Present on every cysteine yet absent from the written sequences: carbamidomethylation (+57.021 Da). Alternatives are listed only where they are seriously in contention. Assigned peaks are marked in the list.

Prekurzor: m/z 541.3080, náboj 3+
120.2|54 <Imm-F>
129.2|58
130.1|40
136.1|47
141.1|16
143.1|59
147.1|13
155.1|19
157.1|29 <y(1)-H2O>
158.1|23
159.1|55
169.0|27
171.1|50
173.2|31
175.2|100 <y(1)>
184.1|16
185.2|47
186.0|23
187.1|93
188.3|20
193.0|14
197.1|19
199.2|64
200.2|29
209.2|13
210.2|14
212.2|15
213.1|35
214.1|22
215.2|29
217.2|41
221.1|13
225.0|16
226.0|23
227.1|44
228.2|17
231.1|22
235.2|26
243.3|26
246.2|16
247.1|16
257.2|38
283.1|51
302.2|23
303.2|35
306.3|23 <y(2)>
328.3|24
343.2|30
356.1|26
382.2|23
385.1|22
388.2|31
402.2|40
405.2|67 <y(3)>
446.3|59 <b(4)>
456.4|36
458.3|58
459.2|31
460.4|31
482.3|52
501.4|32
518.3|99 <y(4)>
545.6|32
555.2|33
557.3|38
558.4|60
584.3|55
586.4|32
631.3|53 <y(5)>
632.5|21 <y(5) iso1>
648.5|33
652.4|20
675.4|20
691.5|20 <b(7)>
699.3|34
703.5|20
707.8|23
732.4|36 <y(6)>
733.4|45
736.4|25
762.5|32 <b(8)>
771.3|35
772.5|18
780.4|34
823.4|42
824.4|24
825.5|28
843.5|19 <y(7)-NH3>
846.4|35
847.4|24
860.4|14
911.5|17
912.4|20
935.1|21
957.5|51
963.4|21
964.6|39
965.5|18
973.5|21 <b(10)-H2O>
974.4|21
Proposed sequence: KGFIGTSAQTLLVMR
Probability correct: 99%
Elemental formula: C72H124N20O20S
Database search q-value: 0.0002
Taxon: Mycolicibacterium smegmatis
Residues whose order the peaks leave open: K1-I4, G5-S7

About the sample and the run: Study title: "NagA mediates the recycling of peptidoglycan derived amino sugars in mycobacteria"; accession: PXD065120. Sampled organism(s): Mycolicibacterium smegmatis. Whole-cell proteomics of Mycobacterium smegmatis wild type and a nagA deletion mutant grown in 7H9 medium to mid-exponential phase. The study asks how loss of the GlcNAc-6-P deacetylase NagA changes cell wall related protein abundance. Digest: trypsin. MS instrument: Orbitrap Fusion. Expect fragment mass errors of up to 0.5 m/z.